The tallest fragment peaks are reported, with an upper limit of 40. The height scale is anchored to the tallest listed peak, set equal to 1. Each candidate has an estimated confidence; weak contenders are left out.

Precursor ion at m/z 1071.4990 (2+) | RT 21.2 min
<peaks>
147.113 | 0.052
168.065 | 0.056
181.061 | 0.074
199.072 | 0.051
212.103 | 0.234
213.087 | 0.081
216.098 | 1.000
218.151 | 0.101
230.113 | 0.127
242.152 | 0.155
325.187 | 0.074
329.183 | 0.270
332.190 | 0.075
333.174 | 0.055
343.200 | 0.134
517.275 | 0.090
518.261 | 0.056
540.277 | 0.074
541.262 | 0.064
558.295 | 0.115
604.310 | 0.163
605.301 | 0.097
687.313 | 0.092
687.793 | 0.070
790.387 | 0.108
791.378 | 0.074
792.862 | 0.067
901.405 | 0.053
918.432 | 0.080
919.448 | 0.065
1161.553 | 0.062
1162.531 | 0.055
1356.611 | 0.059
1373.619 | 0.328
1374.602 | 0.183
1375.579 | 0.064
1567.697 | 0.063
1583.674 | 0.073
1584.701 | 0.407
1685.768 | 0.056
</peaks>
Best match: SQIQTPNPN[Deamidated]QDQWSGQNAK, moderate, 75%; SQIQTPNPNQ[Deamidated]DQWSGQNAK, very weak, 20%
Protein: Semenogelin-2 (SEMG2, Q02383) | Position in protein: 506-524 | Observed mass: 2140.983 Da
Fragment ions for the first candidate:
<peaks>
147.113 | 0.052 = y1
168.065 | 0.056 = ?
181.061 | 0.074 = ?
199.072 | 0.051 = b2-NH3
212.103 | 0.234 = int(PN)
213.087 | 0.081 = int(PN[Deamidated])
216.098 | 1.000 = b2
218.151 | 0.101 = y2
230.113 | 0.127 = int(QT)
242.152 | 0.155 = int(QI)
325.187 | 0.074 = int(IQT-H2O)
329.183 | 0.270 = b3
332.190 | 0.075 = y3
333.174 | 0.055 = ?
343.200 | 0.134 = int(IQT)
517.275 | 0.090 = y5
518.261 | 0.056 = ?
540.277 | 0.074 = b5-H2O
541.262 | 0.064 = b5-NH3
558.295 | 0.115 = b5
604.310 | 0.163 = y6
605.301 | 0.097 = ?
687.313 | 0.092 = y12++
687.793 | 0.070 = ?
790.387 | 0.108 = y7
791.378 | 0.074 = ?
792.862 | 0.067 = y14++
901.405 | 0.053 = y8-NH3
918.432 | 0.080 = y8
919.448 | 0.065 = ?
1161.553 | 0.062 = ?
1162.531 | 0.055 = ?
1356.611 | 0.059 = ?
1373.619 | 0.328 = y12
1374.602 | 0.183 = ?
1375.579 | 0.064 = ?
1567.697 | 0.063 = y14-NH3
1583.674 | 0.073 = ?
1584.701 | 0.407 = y14
1685.768 | 0.056 = y15
</peaks>

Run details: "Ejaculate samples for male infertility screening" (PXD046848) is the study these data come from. This sample is of Homo sapiens origin. Sample details: material: whole ejaculate; clinical group: healthy normozoospermic fertile. Proteolysis was carried out with trypsin. Analysis was carried out on Q Exactive HF.